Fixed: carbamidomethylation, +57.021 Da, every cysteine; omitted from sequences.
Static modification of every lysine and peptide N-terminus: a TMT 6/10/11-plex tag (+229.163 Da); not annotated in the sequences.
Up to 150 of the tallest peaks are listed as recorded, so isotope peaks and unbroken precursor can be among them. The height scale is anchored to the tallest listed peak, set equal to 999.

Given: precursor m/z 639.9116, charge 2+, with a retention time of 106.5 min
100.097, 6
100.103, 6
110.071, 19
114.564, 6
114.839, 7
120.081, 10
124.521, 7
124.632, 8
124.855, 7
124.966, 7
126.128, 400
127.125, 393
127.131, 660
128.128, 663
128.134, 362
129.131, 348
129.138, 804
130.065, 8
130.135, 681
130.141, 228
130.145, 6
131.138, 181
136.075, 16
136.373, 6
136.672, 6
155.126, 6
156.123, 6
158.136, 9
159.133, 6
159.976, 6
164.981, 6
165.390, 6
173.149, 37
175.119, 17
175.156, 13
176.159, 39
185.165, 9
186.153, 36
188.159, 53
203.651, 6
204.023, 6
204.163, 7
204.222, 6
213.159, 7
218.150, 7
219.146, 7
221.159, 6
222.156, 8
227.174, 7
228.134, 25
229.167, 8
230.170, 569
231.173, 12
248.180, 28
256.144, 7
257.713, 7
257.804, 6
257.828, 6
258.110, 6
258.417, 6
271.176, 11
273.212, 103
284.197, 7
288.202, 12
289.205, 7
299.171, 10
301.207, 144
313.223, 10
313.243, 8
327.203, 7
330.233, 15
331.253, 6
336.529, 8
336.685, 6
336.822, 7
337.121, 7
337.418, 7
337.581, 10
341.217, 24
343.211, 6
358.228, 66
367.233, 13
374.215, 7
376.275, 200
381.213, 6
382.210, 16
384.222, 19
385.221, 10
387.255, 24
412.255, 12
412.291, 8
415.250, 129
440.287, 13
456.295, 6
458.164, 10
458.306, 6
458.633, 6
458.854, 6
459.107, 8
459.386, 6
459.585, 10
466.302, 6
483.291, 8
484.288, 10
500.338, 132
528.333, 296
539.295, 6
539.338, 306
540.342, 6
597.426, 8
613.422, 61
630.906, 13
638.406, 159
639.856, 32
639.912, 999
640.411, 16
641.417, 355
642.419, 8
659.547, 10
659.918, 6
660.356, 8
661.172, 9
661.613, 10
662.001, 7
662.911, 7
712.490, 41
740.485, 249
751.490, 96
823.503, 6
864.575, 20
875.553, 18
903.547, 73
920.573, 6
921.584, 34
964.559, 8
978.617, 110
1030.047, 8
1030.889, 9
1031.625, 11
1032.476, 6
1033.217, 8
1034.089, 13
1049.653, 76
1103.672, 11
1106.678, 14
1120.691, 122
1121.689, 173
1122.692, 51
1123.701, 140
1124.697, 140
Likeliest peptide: AGGLLVYK
Estimated confidence: 99%
Also possible: none close
PTMs: only the fixed ones; Elemental formula: C55[13C]8H105N11[15N]2O14; Mass error: -2.1 ppm; Intensity explained: 79%; From protein: Alpha-N-acetylglucosaminidase (Naglu, O88325); Position in protein: 592-599
Interpreted peaks: 639.912: prec++, 129.138: reporter ion, 130.135: reporter ion, 128.128: reporter ion, 127.131: reporter ion, 230.170: whole tag, 126.128: reporter ion, 127.125: reporter ion, 128.134: reporter ion, 129.131: reporter ion, 539.338: y2, 528.333: b4, 740.485: b6, 130.141: reporter ion, 376.275: y1, 131.138: reporter ion, 301.207: b1, 500.338: a4, 415.250: b3, 978.617: y7, 273.212: a1, 751.490: y4, 903.547: b7, 358.228: b2, 712.490: a6, 228.134: int. GGL, 341.217: int. GGLL, 387.255: a3, 864.575: y5, 875.553: a7, 640.411: prec++ iso1, 136.075: immonium Y, 330.233: a2, 630.906: prec-H2O++, 231.173: whole tag iso1, 185.165: int. LV-CO, 284.197: int. GLL, 227.174: int. LL, 213.159: int. LV, 130.145: reporter ion, 540.342: y2 iso1

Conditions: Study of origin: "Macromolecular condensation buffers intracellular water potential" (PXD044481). The material is from Mus musculus. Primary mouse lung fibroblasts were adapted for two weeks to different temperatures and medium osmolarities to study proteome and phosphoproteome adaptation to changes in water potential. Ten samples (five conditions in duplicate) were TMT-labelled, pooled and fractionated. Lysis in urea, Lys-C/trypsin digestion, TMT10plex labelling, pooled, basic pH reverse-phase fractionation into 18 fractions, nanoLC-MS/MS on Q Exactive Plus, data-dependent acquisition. Conditions of this sample: material: primary lung fibroblasts; tmt channels: control, hypoosmotic, hyperosmotic, low temperature, high temperature (duplicates) mixed in one run. The peptides result from digestion with trypsin. Dissociation method: HCD.